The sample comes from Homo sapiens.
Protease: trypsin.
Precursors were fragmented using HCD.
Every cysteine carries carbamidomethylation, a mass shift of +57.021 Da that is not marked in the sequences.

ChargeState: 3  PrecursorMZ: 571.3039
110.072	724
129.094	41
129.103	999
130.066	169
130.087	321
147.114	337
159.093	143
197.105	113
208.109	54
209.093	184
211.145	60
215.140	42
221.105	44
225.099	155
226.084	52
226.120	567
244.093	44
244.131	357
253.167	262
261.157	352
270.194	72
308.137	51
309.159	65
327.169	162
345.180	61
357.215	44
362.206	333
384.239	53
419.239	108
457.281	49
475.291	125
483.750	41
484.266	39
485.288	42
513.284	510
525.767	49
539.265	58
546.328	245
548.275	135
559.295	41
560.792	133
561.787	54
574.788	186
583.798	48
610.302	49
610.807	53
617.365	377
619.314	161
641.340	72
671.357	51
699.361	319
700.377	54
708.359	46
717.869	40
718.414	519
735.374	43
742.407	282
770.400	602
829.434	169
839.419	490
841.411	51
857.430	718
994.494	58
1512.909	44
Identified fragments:
| m/z | ion |
|---|---|
| 147.114 | y1 +K |
| 261.157 | y2 +N |
| 362.206 | y3 +T |
| 475.291 | y4 +L |
| 546.328 | y5 +A |
| 617.365 | y6 +A |
| 718.414 | y7 +T |
| 270.194 | b2 +LR |
| 384.239 | b3 +N |
| 513.284 | b4 +E |
| 699.361 | b5 +W |
| 770.400 | b6 +A |
| 857.430 | b7 +S |
| 994.494 | b8 +H |
| 548.275 | b9²⁺ +T |
| 583.798 | b10²⁺ +A |
| 619.314 | b11²⁺ +A |
| 129.103 | y1-H2O |
| 130.087 | y1-NH3 |
| 244.131 | y2-NH3 |
| 345.180 | y3-NH3 |
| 457.281 | y4-H2O |
| 419.239 | y8-H2O²⁺ |
| 253.167 | b2-NH3 |
| 839.419 | b7-H2O |
| 539.265 | b9-H2O²⁺ |
| 574.788 | b10-H2O²⁺ |
| 610.302 | b11-H2O²⁺ |
| 717.869 | b13-NH3²⁺ |
| 485.288 | a4 |
| 742.407 | a6 |
| 829.434 | a7 |
| 197.105 | int. SH-CO |
| 215.140 | int. LT |
| 225.099 | int. SH |
| 226.084 | int. NE-H2O |
| 244.093 | int. NE |
| 357.215 | int. TAAL |
| 110.072 | immonium H |
| 159.093 | immonium W |
| 610.807 | b11-H2O²⁺ isotope |
Candidate peptides:
1. LRNEWASHTAALTNK, 0.99
Error: +5.7 ppm
Matched intensity: 82%